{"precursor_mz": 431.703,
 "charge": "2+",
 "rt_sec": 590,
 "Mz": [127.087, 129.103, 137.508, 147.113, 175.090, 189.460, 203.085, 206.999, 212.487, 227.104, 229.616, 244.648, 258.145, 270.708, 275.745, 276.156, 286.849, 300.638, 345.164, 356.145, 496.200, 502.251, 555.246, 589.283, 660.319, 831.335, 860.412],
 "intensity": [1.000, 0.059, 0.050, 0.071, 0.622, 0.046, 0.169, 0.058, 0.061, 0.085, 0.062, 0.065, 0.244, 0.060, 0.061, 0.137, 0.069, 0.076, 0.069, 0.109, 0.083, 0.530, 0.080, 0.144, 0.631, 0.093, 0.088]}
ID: AMASPEEK
Assignment confidence: secure, 99%
PTMs: none
Molecular formula: C35H59N9O14S
Matched intensity: 58%
Protein: Dolichyl-diphosphooligosaccharide--protein glycosyltransferase subunit STT3 (STT3, P39007)
Neutral mass: 861.391 Da
Order not fixed by the main ion series: A1-M2, P5-E6
Explained peaks:
129.10 → y(1)-H2O
147.11 → y(1)
175.09 → a(2)
203.09 → b(2)
227.10 → internal-PE
258.15 → y(2)-H2O
276.16 → y(2)
356.15 → internal-PEE
502.25 → y(4)
589.28 → y(5)
660.32 → y(6)

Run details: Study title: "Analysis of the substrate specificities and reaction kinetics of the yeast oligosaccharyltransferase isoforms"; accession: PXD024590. Taxon: Saccharomyces cerevisiae. The sample: strain: BY4742 derivative; material: purified oligosaccharyltransferase complex; genotype: OST3 complex only (ost6 deletion, OST3 overexpression, OST4-1D4 tag); extract: tryptic peptides, EndoH deglycosylated. The enzyme used for digestion was trypsin. Fragment spectra were generated by HCD and measured on Q Exactive.